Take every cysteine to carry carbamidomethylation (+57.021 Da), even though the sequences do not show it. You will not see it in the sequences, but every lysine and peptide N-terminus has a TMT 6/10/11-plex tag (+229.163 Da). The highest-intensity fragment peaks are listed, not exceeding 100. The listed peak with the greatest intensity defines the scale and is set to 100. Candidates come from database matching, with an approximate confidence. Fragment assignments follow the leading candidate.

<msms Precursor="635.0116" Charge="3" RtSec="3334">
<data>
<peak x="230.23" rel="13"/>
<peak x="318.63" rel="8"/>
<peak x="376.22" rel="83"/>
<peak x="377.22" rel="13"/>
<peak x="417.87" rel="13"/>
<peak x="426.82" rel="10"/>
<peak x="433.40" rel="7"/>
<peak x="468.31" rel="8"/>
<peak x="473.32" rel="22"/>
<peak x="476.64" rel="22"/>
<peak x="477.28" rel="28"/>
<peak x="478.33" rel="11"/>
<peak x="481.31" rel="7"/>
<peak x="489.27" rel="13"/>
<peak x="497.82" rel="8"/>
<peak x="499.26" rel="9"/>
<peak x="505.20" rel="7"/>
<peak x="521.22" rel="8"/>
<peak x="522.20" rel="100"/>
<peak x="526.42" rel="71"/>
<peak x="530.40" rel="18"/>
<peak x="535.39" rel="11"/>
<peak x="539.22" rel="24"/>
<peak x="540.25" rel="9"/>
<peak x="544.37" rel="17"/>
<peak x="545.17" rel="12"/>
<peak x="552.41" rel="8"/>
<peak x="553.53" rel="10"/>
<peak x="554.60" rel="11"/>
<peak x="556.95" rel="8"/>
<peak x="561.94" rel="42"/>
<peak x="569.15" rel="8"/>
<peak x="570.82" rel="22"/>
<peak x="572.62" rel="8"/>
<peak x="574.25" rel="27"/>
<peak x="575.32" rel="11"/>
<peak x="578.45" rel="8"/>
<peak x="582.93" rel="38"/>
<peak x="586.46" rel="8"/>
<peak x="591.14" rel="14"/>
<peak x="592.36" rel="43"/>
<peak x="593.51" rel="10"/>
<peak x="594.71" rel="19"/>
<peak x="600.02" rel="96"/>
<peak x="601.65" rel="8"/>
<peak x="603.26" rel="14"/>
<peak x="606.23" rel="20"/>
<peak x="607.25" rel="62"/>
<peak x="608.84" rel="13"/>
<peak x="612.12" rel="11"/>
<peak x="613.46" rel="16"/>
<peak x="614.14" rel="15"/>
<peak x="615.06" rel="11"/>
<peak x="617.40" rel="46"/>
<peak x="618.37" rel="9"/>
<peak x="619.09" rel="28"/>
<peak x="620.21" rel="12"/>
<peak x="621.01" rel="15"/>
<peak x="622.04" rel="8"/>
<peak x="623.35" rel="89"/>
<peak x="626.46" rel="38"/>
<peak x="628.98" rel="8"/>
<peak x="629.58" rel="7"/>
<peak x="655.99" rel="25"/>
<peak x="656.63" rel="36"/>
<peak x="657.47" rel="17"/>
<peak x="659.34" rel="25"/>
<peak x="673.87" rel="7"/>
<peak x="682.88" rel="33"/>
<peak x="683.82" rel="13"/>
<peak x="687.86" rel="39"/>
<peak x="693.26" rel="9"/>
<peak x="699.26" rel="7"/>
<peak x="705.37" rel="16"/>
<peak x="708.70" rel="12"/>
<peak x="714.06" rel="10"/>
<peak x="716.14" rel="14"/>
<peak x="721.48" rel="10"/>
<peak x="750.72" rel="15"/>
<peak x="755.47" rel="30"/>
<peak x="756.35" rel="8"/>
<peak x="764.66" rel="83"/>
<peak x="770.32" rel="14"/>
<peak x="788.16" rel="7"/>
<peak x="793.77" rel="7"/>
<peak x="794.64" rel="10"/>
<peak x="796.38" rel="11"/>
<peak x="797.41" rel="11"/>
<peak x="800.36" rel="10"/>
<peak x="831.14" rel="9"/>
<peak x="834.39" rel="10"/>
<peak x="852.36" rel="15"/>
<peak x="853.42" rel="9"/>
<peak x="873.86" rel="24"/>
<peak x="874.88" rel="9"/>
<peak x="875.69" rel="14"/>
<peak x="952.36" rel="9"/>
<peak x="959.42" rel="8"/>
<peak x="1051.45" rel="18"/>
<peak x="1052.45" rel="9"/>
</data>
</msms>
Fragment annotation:
| m/z | ion |
|---|---|
| 376.22 | y1 +K |
| 477.28 | y2 +T |
| 592.36 | y3 +D |
| 705.37 | y4 +I |
| 852.36 | y5 +F |
| 569.15 | y8²⁺ +NAV |
| 952.36 | b7 |
| 1051.45 | b8 +V |
| 526.42 | b8²⁺ |
| 600.02 | b9²⁺ +F |
| 656.63 | b10²⁺ +I |
| 714.06 | b11²⁺ +D |
| 764.66 | b12²⁺ +T |
| 476.64 | b7²⁺ or y6²⁺ |
| 755.47 | b12-H2O²⁺ or y12²⁺ |
| 377.22 | y1 M+1 |
| 478.33 | y2 M+1 |
| 593.51 | y3 M+1 |
| 853.42 | y5 M+1 |
| 1052.45 | b8 M+1 |
Hits: {"YSTGENAVFIDTK": "99%"}
Mods: only the fixed ones | Molecular formula: C80[13C]8H137N17[15N]2O27 | Cleavages seen: 7 of 12 | Neutral mass: 1902.013 Da

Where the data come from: Sample origin: Sus scrofa domesticus. Lung proteins extracted by boiling in SDS/NP-40 lysis buffer, BCA and in-gel quantitation, TMT 11-plex labelling, peptide fractionation, Orbitrap LC-MS with MS2, SPS-MS3 or RTS-MS3 acquisition. The sample: material: lung tissue; tmt mix: control and hydrogen sulfide inhalation lung samples; fraction: fraction 4. The proteins underwent trypsin digestion. Tandem mass spectra were obtained on Orbitrap Fusion Lumos by means of CID fragmentation. Low-resolution MS/MS; allow 0.5 m/z on fragment masses.